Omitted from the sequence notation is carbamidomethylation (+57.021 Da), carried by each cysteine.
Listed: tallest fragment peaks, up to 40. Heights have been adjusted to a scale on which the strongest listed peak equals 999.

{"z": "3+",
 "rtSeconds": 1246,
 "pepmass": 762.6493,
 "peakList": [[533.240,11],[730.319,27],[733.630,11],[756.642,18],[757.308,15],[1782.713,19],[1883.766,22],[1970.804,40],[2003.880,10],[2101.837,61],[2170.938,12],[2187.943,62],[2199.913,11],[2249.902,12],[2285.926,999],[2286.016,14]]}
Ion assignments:
ion	m/z
prec	2285.926
y19	2101.837
y18	1970.804
y17	1883.766
y16	1782.713
prec-18^3	756.642
y20^3	733.630
y19-98	2003.880
Interpretation: SPMSTNSSVHTGS[Phospho]DVEQDAEK
Assignment confidence: 0.20
Competing matches: SPMSTNSS[Phospho]VHTGSDVEQDAEK (0.10); SPMSTNS[Phospho]SVHTGSDVEQDAEK (0.10); SPMSTNSSVHT[Phospho]GSDVEQDAEK (0.05); none of these (0.55)

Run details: Organism(s): Homo sapiens. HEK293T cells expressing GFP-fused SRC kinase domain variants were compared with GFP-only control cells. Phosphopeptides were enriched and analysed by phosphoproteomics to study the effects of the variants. The sample: strain: HEK293T; material: cell lysate; extract: TiO2 phosphopeptide enrichment. Proteins were digested with trypsin.